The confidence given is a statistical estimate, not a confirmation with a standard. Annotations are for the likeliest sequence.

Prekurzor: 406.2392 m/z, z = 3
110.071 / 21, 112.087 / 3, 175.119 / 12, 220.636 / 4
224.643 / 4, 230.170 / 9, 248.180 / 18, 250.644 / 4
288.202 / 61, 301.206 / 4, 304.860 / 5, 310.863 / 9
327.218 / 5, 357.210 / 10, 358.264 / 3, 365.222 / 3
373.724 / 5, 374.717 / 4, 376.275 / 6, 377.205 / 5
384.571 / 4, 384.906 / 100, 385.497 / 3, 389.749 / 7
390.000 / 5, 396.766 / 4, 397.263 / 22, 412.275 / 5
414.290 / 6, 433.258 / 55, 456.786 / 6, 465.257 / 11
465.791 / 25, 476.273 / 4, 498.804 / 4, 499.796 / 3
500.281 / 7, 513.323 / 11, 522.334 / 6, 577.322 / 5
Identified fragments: {"y1": 175.119, "y2": 288.202, "y4": 500.281, "y4++": 250.644, "b1": 301.206, "b2": 414.290, "b6++": 465.257, "p-CH4SO+++": 384.906, "R-NH3 immonium": 112.087, "intact tag": 230.170}
Proposed peptide: [TMT6plex]-ALM[Oxidation]RPDLR
Match probability: 99%
Elemental formula: C49[13C]4H94N15[15N]O14S
Calculated monoisotopic mass: 1215.6961 Da
Explained intensity: 45%
Protein match: Formylmethanofuran dehydrogenase (DQK91_11175, A0A6P1ZH80)
Residues: 96-103
Protein's organism: Oceanidesulfovibrio marinus
Residues whose order the peaks leave open: M3-R4, P5-D6

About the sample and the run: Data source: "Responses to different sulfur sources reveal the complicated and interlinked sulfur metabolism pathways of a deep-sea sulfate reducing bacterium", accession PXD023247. The material is from Oceanidesulfovibrio marinus. Digestion enzyme: trypsin. How were the spectra acquired? On Q Exactive Plus, using HCD.